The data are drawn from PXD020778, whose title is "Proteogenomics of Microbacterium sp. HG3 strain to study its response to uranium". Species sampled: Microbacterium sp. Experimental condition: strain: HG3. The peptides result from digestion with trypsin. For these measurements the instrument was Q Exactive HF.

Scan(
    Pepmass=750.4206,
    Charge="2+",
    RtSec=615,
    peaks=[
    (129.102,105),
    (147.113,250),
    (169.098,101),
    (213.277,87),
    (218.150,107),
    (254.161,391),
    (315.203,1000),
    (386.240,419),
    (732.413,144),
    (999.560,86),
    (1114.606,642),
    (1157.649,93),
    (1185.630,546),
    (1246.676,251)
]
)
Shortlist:
1. PRPAAPAAPVADAPAK [good]
Monoisotopic mass: 1498.8256 Da
Share of listed intensity explained: 96%
Backbone bonds with an ion: 6 of 15
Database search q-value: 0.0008
Neutral mass: 1498.827 Da
Order taken from the database: P1-R2, P3-A8, P9-D12
Fragment ions: 129.10 y1-H2O; 147.11 y1; 169.10 internal PA; 218.15 y2; 254.16 b2; 315.20 y3; 386.24 y4; 732.41 b8; 1114.61 b12; 1157.65 a13; 1185.63 b13; 1246.68 y14